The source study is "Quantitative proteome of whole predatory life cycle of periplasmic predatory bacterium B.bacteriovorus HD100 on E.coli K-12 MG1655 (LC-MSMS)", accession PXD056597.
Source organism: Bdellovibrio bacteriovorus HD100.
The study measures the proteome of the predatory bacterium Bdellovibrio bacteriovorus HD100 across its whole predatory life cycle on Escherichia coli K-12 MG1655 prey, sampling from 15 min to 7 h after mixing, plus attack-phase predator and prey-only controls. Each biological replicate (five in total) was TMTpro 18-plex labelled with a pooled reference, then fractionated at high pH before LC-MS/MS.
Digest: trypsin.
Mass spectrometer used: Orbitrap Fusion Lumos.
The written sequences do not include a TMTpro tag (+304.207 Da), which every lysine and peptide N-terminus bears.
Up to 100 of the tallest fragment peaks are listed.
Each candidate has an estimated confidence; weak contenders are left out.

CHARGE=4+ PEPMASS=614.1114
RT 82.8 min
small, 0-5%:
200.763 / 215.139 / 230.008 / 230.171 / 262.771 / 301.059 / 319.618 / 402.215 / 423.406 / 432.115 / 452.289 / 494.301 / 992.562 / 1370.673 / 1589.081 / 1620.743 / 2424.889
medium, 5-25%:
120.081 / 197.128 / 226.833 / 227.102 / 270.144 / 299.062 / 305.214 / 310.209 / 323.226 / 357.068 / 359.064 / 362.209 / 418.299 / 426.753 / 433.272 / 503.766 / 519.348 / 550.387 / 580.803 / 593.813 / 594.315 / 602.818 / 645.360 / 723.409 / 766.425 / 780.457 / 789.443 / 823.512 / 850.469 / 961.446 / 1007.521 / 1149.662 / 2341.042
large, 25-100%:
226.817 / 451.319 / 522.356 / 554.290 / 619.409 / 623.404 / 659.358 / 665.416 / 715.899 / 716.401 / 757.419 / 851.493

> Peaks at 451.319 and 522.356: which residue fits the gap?
The difference is 71.037, which corresponds to alanine (A), residue mass 71.037.

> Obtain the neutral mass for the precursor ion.
2452.416 Da, from (m/z − 1.00728) × 4.

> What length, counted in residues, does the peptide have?
17 residues.

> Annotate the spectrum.
m/z 451.32: y1
m/z 522.36: y2
m/z 623.40: y3
m/z 823.51: y5
m/z 723.41: b3
m/z 362.21: b3++
m/z 503.77: b6++
m/z 554.29: b7++
m/z 602.82: b8++
m/z 659.36: b9++
m/z 715.90: b10++
m/z 766.43: b11++
m/z 665.42: y10-NH3++
m/z 593.81: b8-H2O++
m/z 757.42: b11-H2O++
m/z 850.47: b13-H2O++
m/z 197.13: int(LT-H2O)
m/z 215.14: int(LT)
m/z 120.08: imm F
m/z 305.21: whole tag
m/z 594.32: b8-H2O++ iso1
m/z 716.40: b10++ iso1

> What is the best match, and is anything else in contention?
RFDPADTPILTVSLTAK
Confidence: 0.99

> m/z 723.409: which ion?
That's b3 at m/z 723.409, in other words the first 3 residues (RFD), charge 1+.

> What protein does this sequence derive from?
Efflux transporter (nolG, Q6MIU0), residues 130 to 146.

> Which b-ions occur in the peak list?
b3, b6, b7, b8, b9, b10 and b11.